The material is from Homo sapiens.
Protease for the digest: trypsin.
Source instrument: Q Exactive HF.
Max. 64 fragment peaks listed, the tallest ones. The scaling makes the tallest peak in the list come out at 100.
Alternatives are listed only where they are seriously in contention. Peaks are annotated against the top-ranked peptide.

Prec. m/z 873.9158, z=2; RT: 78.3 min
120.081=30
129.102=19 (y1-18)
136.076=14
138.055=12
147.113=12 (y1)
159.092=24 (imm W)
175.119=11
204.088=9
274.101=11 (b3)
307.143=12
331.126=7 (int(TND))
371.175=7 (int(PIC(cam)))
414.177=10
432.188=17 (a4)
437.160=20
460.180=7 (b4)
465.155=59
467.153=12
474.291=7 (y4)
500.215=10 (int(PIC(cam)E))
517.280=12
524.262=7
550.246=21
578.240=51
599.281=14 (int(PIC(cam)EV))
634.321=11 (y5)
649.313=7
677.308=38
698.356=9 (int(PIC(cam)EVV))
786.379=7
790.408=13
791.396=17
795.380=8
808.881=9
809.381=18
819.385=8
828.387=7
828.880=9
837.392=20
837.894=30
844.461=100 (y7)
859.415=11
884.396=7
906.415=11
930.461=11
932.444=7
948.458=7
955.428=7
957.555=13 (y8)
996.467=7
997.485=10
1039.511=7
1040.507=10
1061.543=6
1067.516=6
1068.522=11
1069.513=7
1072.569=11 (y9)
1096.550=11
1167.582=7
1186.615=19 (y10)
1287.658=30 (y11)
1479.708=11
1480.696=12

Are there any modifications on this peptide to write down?
Yes, it is modified: carbamidomethylation on C11.

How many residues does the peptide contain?
Peptide length = 15 residues.

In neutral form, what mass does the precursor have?
1745.817 Da [(m/z − 1.00728) × 2].

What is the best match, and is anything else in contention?
TDGWTNDIPIC(cam)EVVK
Probability: 0.90
Also possible: none

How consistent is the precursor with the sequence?
Theoretical m/z = 873.9220, thus error = -7.1 ppm.